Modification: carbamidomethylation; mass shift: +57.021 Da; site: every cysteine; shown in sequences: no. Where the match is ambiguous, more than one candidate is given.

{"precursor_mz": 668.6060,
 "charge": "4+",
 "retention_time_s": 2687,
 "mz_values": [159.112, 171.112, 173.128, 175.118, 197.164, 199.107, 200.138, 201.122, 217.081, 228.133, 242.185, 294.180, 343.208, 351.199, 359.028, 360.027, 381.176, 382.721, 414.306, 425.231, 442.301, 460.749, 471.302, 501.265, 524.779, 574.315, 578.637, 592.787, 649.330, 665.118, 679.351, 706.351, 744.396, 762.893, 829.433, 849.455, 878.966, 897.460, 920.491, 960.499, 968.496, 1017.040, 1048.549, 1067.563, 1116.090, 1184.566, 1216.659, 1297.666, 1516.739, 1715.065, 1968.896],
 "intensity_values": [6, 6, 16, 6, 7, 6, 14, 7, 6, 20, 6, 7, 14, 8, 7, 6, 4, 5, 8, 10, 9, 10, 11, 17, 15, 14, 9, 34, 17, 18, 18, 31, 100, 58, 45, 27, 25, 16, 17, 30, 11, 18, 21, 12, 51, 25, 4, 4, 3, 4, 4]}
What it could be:
1) SVVHAANLGAQVINISEAACYKVTR 90%
Mods: only the fixed ones
Precursor mass error: +1.4 ppm
Matched intensity: 57%
Bonds covered: 11 of 24
Source protein: Mycosin-1 (mycP1, A0QNL1)
Protein positions: 187-211
Protein's organism: Mycolicibacterium smegmatis
Annotation: a2 159.112; int(LG) 171.112; int(IS-CO) 173.128; y1 175.118; int(NL-CO) 200.138; int(IS) 201.122; int(SE) 217.081; int(NL) 228.133; b9++ 425.231; b10++ 460.749; b11++ 524.779; b12++ 574.315; y10++ 592.787; y11++ 649.330; b7 679.351; y12++ 706.351; y13++ 762.893; b9 849.455; b18-H2O++ 878.966; y7 897.460; b10 920.491; y8 968.496; b11 1048.549; y21-H2O++ 1116.090; y10 1184.566

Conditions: The sample under study is from Mycolicibacterium smegmatis. Conditions of this sample: material: cells; genotype: ApeB-FLAG; treatment: anhydrotetracycline induction; dose: 10 ng/mL anhydrotetracycline; time: stationary phase (24 h); medium: Middlebrook 7H9 with 0.2% glycerol and 0.05% Tween 80; extract: anti-FLAG immunoprecipitation eluate. Digestion of the proteins employed trypsin. Spectra were acquired by HCD fragmentation; the instrument was Orbitrap Fusion Lumos.